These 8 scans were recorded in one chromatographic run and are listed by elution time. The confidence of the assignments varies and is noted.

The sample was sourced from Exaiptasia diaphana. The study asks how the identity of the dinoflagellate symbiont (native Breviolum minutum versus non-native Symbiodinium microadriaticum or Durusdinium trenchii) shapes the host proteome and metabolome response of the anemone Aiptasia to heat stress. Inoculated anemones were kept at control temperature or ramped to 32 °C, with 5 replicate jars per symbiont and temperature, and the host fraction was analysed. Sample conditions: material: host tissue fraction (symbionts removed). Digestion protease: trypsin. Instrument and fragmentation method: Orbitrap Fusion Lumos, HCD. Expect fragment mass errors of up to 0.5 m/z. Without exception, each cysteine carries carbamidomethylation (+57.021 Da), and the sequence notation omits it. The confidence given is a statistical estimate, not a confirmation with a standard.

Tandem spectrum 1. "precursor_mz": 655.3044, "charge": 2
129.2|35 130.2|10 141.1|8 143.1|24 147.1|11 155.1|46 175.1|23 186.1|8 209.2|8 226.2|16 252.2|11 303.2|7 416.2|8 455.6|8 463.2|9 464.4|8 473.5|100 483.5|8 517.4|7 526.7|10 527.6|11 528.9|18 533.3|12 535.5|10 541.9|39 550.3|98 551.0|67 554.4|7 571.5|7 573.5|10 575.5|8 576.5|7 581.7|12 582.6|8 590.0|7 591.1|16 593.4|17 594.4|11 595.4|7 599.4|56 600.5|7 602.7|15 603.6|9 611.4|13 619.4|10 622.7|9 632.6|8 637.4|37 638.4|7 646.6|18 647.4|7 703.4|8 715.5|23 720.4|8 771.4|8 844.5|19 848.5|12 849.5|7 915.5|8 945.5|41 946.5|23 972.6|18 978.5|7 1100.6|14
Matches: unassigned
Measured neutral mass: 1308.594 Da

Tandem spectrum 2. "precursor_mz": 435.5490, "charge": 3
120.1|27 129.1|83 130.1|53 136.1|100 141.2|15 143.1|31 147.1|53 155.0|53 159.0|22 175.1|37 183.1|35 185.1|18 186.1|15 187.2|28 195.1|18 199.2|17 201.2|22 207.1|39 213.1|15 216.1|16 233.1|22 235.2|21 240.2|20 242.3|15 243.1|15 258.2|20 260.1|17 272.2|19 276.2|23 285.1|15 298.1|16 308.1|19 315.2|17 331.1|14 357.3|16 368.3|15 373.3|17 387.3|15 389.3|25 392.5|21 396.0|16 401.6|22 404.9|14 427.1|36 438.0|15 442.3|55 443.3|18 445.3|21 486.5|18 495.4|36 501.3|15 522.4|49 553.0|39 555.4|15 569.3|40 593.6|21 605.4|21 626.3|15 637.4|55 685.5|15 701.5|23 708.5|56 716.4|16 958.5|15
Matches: {"EADDRISELEK": 0.99}
Formula: C53H89N15O23; Mass error: -0.3 ppm; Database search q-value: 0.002; Organism: Exaiptasia diaphana; Measured neutral mass: 1303.625 Da
Peak identities:
129.1,y1-H2O
147.1,y1
183.1,b2-H2O
201.2,b2
258.2,y2-H2O
276.2,y2
298.1,b3-H2O
389.3,y3
438.0,y7 2+
495.4,y8 2+
501.3,y4-NH3
553.0,y9 2+
605.4,y5

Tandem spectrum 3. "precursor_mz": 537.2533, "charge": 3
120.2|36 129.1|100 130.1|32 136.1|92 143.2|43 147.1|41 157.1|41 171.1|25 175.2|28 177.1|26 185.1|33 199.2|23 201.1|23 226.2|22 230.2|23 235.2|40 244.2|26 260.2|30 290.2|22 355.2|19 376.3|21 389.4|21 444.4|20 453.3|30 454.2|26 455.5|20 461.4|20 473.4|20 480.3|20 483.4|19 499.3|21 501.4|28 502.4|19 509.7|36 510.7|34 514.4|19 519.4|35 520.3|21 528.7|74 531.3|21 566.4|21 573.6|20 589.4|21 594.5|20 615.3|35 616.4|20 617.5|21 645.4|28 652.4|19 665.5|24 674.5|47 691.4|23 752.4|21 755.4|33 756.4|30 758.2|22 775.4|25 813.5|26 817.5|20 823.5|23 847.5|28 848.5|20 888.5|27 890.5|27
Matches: {"VYCSNYASGKFTGR": 0.75, "other": 0.25}
Measured neutral mass: 1608.738 Da
Peak identities:
120.2,immonium F
136.1,immonium Y
157.1,y1-H2O
175.2,y1
235.2,a2
473.4,b8 2+
480.3,y4
594.5,y11 2+
665.5,y6 or y12-H2O 2+
674.5,y12 2+
752.4,y7
823.5,y8

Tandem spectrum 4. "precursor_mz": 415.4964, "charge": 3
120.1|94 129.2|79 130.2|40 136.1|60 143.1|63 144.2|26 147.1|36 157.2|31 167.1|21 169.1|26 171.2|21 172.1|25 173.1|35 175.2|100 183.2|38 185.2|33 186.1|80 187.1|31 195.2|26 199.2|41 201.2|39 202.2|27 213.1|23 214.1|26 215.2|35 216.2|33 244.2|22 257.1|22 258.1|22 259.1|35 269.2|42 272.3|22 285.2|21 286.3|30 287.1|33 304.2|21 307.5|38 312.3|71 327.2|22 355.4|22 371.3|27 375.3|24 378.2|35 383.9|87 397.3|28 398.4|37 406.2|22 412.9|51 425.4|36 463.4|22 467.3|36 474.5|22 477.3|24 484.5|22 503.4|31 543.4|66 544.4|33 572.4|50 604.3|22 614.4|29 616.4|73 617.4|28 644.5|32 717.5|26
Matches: no confident match
Measured neutral mass: 1243.467 Da

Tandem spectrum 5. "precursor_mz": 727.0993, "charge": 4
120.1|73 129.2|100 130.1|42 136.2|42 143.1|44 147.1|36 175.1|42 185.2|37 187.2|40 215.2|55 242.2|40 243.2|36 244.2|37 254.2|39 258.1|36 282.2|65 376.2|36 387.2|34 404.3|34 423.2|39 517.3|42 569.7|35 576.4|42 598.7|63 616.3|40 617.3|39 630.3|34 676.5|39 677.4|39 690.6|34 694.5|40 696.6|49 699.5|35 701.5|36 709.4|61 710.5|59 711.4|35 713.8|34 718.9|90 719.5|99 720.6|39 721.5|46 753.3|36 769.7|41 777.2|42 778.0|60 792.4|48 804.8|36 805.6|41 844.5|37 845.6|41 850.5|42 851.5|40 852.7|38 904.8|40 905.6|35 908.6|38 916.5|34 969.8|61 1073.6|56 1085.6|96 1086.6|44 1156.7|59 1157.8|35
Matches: unidentified
Measured neutral mass: 2904.368 Da

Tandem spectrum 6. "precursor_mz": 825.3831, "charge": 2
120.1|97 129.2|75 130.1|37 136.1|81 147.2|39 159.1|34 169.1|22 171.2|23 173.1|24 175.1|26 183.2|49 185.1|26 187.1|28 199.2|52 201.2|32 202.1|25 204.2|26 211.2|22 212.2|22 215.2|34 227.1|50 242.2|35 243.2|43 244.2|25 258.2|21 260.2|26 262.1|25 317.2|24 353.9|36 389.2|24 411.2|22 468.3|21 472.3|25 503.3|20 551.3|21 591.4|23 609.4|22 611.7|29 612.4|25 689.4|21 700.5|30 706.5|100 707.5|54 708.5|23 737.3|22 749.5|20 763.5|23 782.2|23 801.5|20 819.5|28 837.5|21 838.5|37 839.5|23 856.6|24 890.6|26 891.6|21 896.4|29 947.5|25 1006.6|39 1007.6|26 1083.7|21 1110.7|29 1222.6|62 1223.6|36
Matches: {"SNPEPTWTWEFQK": 0.95}
Formula: C77H104N18O23; Mass error: -0.3 ppm; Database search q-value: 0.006; Measured neutral mass: 1648.752 Da
Peak identities:
120.1,immonium F
129.2,y1-H2O
147.2,y1
159.1,immonium W
185.1,b2-NH3
258.2,y2-NH3
411.2,b4-NH3
551.3,y4
609.4,b6-NH3
611.7,y9 2+
737.3,y5
782.2,y12 2+
838.5,y6
839.5,y6 iso1
896.4,b8-NH3
1222.6,y9
1223.6,y9 iso1

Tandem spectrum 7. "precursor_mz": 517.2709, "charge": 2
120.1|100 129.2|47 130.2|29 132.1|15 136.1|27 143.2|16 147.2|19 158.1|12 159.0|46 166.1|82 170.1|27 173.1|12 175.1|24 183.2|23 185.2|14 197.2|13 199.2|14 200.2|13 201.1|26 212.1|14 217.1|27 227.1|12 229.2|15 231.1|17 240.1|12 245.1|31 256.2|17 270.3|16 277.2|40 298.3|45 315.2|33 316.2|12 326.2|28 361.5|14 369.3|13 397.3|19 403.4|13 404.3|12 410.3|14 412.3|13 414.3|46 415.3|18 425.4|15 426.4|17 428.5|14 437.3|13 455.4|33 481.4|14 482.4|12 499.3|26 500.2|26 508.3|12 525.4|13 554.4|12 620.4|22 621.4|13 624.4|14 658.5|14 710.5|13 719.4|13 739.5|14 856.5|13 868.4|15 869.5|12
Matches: {"WKVPIDEF": 0.80, "other": 0.20}
Measured neutral mass: 1032.527 Da
Peak identities:
120.1,immonium F
166.1,y1
298.3,b2-NH3
315.2,b2
397.3,b3-NH3
410.3,y3
414.3,b3
508.3,prec-H2O 2+
620.4,y5
624.4,b5
719.4,y6
739.5,b6
868.4,b7

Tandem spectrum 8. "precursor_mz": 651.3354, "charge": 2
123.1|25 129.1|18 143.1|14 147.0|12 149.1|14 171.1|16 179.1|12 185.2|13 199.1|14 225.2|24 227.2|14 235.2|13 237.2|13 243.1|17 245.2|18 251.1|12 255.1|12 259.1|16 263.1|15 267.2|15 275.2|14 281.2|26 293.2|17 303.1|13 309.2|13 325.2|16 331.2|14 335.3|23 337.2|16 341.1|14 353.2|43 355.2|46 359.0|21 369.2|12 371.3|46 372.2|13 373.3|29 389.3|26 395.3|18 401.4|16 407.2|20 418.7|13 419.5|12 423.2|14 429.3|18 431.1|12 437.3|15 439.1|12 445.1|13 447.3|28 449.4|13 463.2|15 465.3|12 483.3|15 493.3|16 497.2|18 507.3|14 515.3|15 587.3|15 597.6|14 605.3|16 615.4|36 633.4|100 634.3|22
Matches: not identified
Measured neutral mass: 1300.656 Da